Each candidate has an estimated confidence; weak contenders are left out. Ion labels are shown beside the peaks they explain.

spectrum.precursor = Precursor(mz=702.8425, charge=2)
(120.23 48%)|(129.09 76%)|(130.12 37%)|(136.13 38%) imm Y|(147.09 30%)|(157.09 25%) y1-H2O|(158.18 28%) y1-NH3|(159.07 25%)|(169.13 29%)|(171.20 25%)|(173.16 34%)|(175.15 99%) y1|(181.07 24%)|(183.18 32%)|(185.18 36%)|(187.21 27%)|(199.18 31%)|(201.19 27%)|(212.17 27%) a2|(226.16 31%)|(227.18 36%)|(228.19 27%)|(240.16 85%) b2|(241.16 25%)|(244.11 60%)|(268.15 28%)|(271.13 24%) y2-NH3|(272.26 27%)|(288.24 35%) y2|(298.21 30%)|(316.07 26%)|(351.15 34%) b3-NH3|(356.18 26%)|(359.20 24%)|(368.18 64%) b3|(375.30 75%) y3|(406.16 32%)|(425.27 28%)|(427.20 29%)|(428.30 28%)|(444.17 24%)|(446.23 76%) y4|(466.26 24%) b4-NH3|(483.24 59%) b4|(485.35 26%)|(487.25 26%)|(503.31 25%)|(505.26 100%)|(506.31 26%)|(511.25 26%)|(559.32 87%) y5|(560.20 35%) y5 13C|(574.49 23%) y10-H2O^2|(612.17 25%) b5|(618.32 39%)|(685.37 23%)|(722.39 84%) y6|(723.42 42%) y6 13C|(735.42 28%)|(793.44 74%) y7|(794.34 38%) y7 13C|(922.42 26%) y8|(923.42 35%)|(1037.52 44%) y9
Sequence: [-17.0265]-QQQDEAYLASLR - high, 99%
Formula: C60H93N17O22 | Calculated monoisotopic mass: 1403.6681 Da | Bonds covered: 10 of 11 | Source protein: FAS-associated factor 2 (Faf2, Q3TDN2) | Protein positions: 291-302 | Taxon: Mus musculus | Observed mass: 1403.670 Da | Residues the ladder does not order: Q1-Q2

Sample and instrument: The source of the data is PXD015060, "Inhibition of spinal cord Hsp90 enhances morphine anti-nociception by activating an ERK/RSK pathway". The sample is from Mus musculus. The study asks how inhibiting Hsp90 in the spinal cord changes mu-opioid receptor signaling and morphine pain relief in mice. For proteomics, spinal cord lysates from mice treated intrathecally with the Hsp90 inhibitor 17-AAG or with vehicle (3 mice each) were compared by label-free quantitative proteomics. Sample details: material: spinal cord lysate; extract: SDS-PAGE gel slice, in-gel trypsin digest. The data come from Orbitrap Fusion Lumos. Fragment m/z values are accurate only to about 0.5.